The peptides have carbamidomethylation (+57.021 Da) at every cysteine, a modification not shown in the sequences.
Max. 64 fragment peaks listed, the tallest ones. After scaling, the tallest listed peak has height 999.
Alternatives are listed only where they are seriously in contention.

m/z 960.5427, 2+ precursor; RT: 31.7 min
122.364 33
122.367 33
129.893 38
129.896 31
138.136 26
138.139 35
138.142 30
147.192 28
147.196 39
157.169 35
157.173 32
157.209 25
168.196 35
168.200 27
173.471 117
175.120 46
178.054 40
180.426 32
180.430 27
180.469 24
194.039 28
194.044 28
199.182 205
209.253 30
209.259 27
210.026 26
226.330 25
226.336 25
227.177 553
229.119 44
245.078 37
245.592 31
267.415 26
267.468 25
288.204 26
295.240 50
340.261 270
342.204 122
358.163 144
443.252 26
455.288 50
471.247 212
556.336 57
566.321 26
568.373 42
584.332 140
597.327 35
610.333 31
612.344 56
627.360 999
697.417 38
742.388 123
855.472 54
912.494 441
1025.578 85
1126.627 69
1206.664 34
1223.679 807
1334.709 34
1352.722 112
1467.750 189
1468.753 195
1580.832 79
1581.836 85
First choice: ILILDEPTIGLDPNQIR
How sure: 99%
Modifications: none; Chemical formula: C86H146N22O27; Calculated mass: 1919.0728 Da; Share of listed intensity explained: 81%; Protein: Putative ABC-type transport system (ATPase component) (KsCSTR_20420, Q1Q2T1); Organism: Kuenenia stuttgartiensis; Precursor neutral mass: 1919.071 Da; Order not fixed by the main ion series: P13-Q15
Interpreted peaks:
122.364 33 none
122.367 33 none
129.893 38 none
129.896 31 none
138.136 26 none
138.139 35 none
138.142 30 none
147.192 28 none
147.196 39 none
157.169 35 none
157.173 32 none
157.209 25 none
168.196 35 none
168.200 27 none
173.471 117 none
175.120 46 y1
178.054 40 none
180.426 32 none
180.430 27 none
180.469 24 none
194.039 28 none
194.044 28 none
199.182 205 a2
209.253 30 none
209.259 27 none
210.026 26 none
226.330 25 none
226.336 25 none
227.177 553 b2
229.119 44 internal-LD
245.078 37 internal-DE
245.592 31 none
267.415 26 none
267.468 25 none
288.204 26 y2
295.240 50 none
340.261 270 b3
342.204 122 internal-ILD
358.163 144 internal-LDE
443.252 26 none
455.288 50 internal-LILD
471.247 212 internal-ILDE
556.336 57 none
566.321 26 none
568.373 42 b5
584.332 140 none
597.327 35 internal-PTIGLD
610.333 31 y5-NH3
612.344 56 y11²⁺
627.360 999 y5
697.417 38 b6
742.388 123 y6
855.472 54 y7
912.494 441 y8
1025.578 85 y9
1126.627 69 y10
1206.664 34 y11-NH3
1223.679 807 y11
1334.709 34 y12-H2O
1352.722 112 y12
1467.750 189 y13
1468.753 195 y13+i
1580.832 79 y14
1581.836 85 y14+i

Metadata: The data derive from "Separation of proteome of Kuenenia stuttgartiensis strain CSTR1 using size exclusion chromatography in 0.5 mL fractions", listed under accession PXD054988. Derived from Candidatus Kuenenia stuttgartensis. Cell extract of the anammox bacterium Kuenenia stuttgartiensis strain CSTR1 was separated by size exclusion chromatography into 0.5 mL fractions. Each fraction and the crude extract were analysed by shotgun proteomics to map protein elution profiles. Recorded for this sample: run type: fraction series; strain: CSTR1; material: cell extract; extract: size exclusion fraction F4 (0.5 mL); fraction: F4. Protein cleavage by trypsin. Tandem mass spectra were obtained on Orbitrap Fusion by means of HCD fragmentation.